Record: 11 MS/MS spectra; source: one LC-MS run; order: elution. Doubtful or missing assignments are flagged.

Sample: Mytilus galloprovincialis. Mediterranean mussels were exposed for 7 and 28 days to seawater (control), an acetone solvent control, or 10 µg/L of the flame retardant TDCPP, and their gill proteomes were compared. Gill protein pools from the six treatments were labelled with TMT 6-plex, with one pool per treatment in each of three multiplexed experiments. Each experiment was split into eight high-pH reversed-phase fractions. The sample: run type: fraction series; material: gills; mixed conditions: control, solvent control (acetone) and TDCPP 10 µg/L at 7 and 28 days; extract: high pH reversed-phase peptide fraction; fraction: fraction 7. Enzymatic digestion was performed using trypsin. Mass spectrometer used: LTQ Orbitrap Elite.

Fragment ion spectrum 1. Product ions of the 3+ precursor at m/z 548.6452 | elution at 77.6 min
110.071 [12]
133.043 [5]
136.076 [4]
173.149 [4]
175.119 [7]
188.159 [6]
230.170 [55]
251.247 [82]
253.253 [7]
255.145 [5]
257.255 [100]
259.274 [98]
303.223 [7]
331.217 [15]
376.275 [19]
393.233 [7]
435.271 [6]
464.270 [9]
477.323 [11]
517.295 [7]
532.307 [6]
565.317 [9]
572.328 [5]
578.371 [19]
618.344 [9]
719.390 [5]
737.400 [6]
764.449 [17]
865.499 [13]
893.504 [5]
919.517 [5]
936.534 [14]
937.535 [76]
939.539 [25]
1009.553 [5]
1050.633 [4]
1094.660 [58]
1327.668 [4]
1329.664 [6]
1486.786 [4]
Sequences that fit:
  [TMT6plex]-K[TMT6plex]FC[Carbamidomethyl]DQMK[TMT6plex] - weak, 50%
  none of these - weak, 50%
Annotated peaks: immonium C(cam) = 133.043; intact tag = 230.170; y1 = 376.275; y3-NH3 = 618.344; b4 = 1009.553

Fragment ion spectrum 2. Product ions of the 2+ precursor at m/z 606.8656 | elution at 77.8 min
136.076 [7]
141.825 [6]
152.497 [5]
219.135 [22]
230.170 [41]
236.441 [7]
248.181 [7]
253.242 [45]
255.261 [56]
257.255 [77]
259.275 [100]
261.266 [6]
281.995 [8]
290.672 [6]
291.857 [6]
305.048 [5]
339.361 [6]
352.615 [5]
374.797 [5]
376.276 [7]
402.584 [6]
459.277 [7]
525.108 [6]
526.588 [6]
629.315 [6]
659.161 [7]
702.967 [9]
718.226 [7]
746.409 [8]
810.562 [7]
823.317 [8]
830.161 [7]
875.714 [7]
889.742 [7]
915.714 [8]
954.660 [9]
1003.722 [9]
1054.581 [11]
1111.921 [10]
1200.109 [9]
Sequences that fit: no reliable match

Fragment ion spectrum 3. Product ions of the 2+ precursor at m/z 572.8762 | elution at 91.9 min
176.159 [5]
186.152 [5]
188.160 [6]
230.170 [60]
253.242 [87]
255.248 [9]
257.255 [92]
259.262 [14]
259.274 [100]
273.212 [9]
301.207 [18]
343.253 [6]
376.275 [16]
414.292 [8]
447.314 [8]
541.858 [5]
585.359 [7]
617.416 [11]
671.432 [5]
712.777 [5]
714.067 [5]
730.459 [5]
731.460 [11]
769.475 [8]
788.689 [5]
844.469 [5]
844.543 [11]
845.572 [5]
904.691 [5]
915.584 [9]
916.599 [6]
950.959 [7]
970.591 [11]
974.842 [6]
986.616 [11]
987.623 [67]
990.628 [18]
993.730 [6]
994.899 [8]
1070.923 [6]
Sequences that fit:
  [TMT6plex]-ALNGLAK[TMT6plex] - strong, 85%
  none of these - very weak, 15%
Elemental formula: C46[13C]8H95N11[15N]2O13 | Theoretical neutral mass: 1143.7381 Da
Annotated peaks: intact tag = 230.170; a1 = 273.212; b1 = 301.207; y1 = 376.275; b2 = 414.292; y2 = 447.314; b4 = 585.359; y4 = 617.416; y5 = 731.460; b6 = 769.475; y6 = 844.543

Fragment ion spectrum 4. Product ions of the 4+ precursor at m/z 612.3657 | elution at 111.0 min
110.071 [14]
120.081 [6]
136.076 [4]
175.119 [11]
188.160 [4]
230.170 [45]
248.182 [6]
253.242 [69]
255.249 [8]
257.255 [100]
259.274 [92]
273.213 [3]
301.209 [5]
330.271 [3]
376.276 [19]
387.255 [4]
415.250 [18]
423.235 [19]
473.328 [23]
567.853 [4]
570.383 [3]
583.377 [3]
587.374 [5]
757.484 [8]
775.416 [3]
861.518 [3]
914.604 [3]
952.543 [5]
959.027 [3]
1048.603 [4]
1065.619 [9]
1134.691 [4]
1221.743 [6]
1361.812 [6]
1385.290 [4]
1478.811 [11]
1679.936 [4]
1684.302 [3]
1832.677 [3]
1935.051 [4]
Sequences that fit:
  [TMT6plex]-ANPVK[TMT6plex]AEVNLGK[TMT6plex]DFTR - strong, 90%
Elemental formula: C101[13C]12H187N26[15N]3O30 | Theoretical neutral mass: 2445.4312 Da
Annotated peaks: immonium F = 120.081; y1 = 175.119; intact tag = 230.170; a1 = 273.213; b1 = 301.209; a2 = 387.255; b2 = 415.250; y3 = 423.235; y6 = 952.543; y7-NH3 = 1048.603; y7 = 1065.619; y11 = 1478.811

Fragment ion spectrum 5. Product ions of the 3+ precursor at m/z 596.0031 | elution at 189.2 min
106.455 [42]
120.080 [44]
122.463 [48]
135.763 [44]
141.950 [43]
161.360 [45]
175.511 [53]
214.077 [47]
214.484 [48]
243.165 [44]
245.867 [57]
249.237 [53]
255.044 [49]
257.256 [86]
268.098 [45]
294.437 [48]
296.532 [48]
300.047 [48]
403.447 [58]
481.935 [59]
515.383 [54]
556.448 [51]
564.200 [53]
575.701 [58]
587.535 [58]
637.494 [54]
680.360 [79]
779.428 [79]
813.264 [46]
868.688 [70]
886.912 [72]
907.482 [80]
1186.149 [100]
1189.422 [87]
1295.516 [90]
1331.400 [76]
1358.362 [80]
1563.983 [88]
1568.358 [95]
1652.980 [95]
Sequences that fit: unassigned

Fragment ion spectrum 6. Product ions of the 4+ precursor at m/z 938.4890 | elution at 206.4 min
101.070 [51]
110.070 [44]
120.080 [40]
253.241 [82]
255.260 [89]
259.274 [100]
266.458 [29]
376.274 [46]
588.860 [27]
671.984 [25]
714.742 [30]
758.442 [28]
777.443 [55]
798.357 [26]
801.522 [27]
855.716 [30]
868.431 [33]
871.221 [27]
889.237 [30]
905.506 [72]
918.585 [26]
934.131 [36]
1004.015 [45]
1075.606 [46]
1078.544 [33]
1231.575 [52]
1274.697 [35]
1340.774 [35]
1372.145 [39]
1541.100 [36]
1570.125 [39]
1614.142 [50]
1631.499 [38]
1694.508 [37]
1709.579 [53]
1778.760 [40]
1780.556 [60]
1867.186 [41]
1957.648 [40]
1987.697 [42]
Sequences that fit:
  [TMT6plex]-GYGFVDFESHQAAEVAVQALQAQGIQAQMAK[TMT6plex] - strong, 90%
Elemental formula: C161[13C]8H262N42[15N]2O50S | Theoretical neutral mass: 3749.9241 Da
Annotated peaks: immonium Q = 101.070; immonium H = 110.070; immonium F = 120.080; y1 = 376.274; y5 = 777.443; b6 = 868.431; y6 = 905.506; y8 = 1075.606; b9 = 1231.575; y10 = 1274.697

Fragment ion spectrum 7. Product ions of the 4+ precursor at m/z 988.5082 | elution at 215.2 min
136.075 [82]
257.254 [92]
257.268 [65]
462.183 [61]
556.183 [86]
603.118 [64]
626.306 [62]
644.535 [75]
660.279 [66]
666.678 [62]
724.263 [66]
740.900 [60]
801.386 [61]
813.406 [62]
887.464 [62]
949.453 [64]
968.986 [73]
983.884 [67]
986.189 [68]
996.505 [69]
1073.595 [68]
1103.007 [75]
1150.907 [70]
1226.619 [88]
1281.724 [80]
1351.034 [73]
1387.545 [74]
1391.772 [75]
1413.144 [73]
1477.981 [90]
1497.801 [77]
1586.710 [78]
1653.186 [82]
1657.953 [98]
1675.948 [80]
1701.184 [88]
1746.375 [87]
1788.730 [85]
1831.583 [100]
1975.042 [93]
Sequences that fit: not identified

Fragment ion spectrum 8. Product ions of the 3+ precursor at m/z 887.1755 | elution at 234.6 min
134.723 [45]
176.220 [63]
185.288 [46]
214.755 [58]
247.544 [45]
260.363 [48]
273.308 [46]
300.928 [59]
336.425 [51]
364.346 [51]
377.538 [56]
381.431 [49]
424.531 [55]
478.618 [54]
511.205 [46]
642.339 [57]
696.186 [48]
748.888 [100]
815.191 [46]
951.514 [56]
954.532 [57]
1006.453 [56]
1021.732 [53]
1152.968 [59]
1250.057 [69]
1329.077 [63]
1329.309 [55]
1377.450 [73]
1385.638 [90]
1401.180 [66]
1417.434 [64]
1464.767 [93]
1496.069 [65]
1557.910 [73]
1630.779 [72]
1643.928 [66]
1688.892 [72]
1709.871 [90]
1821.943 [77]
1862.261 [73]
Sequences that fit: no peptide assigned

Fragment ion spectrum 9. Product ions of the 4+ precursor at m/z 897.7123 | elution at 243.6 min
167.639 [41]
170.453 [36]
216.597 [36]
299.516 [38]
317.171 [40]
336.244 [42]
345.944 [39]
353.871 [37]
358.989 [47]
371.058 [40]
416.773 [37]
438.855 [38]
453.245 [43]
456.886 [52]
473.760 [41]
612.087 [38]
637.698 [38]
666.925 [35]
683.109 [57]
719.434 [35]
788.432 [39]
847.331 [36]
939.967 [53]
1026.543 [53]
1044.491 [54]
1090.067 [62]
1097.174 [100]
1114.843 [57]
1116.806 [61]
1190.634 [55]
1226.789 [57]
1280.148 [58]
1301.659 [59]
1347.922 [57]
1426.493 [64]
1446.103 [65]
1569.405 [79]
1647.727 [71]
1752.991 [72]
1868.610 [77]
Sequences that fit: none found

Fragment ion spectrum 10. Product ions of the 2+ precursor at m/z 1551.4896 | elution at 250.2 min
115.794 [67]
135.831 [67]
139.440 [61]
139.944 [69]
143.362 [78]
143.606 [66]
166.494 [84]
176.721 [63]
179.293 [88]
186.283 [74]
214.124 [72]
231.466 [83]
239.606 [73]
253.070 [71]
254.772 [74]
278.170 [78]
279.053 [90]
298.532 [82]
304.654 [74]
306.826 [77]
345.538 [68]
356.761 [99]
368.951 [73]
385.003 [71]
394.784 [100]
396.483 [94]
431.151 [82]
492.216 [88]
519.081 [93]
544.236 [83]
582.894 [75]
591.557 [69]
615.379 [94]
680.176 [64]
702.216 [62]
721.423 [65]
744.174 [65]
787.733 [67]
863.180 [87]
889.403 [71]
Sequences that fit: none found

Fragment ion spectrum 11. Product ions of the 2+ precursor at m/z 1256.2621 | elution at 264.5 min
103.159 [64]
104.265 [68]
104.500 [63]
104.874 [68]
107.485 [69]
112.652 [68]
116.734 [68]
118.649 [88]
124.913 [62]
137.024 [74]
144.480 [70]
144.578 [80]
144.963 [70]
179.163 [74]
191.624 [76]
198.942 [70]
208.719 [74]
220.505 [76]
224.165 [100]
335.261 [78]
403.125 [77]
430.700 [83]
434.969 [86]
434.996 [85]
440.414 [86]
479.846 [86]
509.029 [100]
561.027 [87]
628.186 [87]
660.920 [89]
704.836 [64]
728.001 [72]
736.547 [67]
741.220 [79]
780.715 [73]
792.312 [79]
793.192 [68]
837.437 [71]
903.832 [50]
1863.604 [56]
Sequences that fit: unknown